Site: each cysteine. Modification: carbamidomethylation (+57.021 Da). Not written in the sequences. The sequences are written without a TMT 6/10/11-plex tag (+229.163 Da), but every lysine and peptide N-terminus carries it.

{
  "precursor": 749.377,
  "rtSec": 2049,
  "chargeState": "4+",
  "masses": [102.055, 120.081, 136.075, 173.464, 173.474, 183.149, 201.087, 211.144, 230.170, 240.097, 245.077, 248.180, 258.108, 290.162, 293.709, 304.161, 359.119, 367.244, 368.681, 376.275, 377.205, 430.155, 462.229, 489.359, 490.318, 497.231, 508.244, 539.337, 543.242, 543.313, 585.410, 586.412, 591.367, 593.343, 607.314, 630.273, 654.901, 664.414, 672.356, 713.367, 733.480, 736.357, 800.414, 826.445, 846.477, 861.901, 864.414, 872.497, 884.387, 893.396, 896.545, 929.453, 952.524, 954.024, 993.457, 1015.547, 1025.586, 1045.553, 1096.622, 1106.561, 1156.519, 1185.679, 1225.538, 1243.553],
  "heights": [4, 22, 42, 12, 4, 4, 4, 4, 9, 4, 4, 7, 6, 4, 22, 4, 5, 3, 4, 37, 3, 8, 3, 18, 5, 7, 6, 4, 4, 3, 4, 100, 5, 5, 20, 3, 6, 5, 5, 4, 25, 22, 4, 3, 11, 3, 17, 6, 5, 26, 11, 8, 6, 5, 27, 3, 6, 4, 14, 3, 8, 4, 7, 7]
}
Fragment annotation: 102.06 -> imm(E), 120.08 -> imm(F), 136.08 -> imm(Y), 183.15 -> internal PL-CO, 201.09 -> internal AE, 211.14 -> internal PL, 230.17 -> cleaved tag, 240.10 -> internal EQ-H2O, 245.08 -> internal DE, 258.11 -> internal EQ, 293.71 -> y3++, 359.12 -> internal DEN, 367.24 -> y4++, 376.28 -> y1+, 377.21 -> b1+, 430.16 -> internal DENA, 489.36 -> y2+, 508.24 -> b2+, 543.31 -> b3-CH4SO+, 586.41 -> y3+, 607.31 -> b3+, 672.36 -> b4-CH4SO+, 733.48 -> y4+, 736.36 -> b4+, 800.41 -> b5-CH4SO+, 864.41 -> b5+, 896.55 -> y5+, 929.45 -> b6-CH4SO+, 993.46 -> b6+, 1025.59 -> y6+, 1096.62 -> y7+, 1156.52 -> b7+, 1225.54 -> b8-H2O+, 1243.55 -> b8+
Putative IDs:
1) M[+15.9949]MVEQEYSIDENAIAEYFPLK | 80%
2) MM[+15.9949]VEQEYSIDENAIAEYFPLK | 15%
Species: Chaetomium thermophilum; Neutral mass: 2993.479 Da

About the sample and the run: Source organism: Thermochaetoides thermophila. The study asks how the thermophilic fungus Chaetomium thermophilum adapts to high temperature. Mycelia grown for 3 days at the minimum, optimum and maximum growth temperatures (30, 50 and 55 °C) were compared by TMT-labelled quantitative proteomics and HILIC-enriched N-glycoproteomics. Recorded for this sample: strain: CGMCC 3.17990; material: mycelium; medium: CCM medium; time: 3 days growth; temperature: 30, 50 and 55 °C mixed in one TMT set; fraction: 15. Proteins were subjected to digestion with trypsin. Mass spectrometer Q Exactive Plus, fragmentation HCD.